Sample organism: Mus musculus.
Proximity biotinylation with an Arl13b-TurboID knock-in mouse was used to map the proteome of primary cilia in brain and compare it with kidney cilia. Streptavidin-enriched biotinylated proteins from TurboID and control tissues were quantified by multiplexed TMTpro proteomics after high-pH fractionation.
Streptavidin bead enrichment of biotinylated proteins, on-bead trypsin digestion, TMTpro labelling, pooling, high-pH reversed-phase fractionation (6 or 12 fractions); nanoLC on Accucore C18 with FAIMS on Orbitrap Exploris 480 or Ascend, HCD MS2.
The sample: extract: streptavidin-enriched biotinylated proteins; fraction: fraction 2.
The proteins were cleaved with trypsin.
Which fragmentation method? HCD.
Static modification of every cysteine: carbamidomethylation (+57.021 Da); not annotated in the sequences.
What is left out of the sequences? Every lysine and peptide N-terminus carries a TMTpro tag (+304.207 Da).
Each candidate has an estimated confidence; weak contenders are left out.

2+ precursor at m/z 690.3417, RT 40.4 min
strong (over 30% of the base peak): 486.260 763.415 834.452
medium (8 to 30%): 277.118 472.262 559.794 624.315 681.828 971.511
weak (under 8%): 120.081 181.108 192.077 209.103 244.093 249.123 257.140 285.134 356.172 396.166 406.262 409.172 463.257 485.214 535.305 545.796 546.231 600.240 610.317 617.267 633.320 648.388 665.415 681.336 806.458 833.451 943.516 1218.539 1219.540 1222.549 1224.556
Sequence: TELDAHFEN (99%)
Mods: only the fixed ones
Molecular formula: C54[13C]7H91N13[15N]2O21
Intensity explained: 87%
Organism: Mus musculus
Measured neutral mass: 1378.669 Da
Fragment ions: 409.172 y3, 546.231 y4, 617.267 y5, 406.262 b1, 535.305 b2, 648.388 b3, 763.415 b4, 834.452 b5, 971.511 b6, 486.260 b6^2, 559.794 b7^2, 624.315 b8^2, 244.093 y2-H2O, 600.240 y5-NH3, 806.458 a5, 943.516 a6, 681.336 precursor-H2O^2, 681.828 precursor-NH3^2, 181.108 int. AH-CO, 209.103 int. AH, 249.123 int. FE-CO, 257.140 int. HF-CO, 277.118 int. FE, 285.134 int. HF, 356.172 int. AHF, 485.214 int. AHFE, 120.081 imm F